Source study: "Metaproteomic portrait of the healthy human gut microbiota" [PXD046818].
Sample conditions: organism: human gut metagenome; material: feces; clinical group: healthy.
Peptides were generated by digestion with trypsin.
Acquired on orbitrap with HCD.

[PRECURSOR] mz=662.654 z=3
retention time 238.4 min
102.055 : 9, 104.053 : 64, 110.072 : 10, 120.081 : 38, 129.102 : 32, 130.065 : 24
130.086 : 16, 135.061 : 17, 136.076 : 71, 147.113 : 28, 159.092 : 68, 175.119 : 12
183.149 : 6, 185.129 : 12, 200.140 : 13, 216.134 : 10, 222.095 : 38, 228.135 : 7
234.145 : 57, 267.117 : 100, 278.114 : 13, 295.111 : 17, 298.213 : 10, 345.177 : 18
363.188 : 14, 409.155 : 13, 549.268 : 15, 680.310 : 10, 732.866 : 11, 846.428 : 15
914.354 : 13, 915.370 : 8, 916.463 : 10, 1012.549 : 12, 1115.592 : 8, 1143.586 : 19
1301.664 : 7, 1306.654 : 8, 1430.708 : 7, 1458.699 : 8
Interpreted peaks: imm E (102.055); imm M (104.053); y1-H2O (129.102); y1-NH3 (130.086); imm Y (136.076); y1 (147.113); imm W (159.092); int(IA) (185.129); int(NI-CO) (200.140); y2-H2O (216.134); int(NI) (228.135); y2 (234.145); a2 (267.117); int(YN) (278.114); b2 (295.111); y3-H2O (345.177); y3 (363.188); b3 (409.155); y4 (549.268); y5 (680.310); y12++ (732.866); y14++ (846.428); b11 (1306.654)
Peptide candidates:
  MYNIADRLETVMWESK - 99%
Molecular formula: C87H136N22O27S2
Theoretical neutral mass: 1984.9387 Da
Share of listed intensity explained: 72%
Bonds covered: 8 of 15
Precursor neutral mass: 1984.940 Da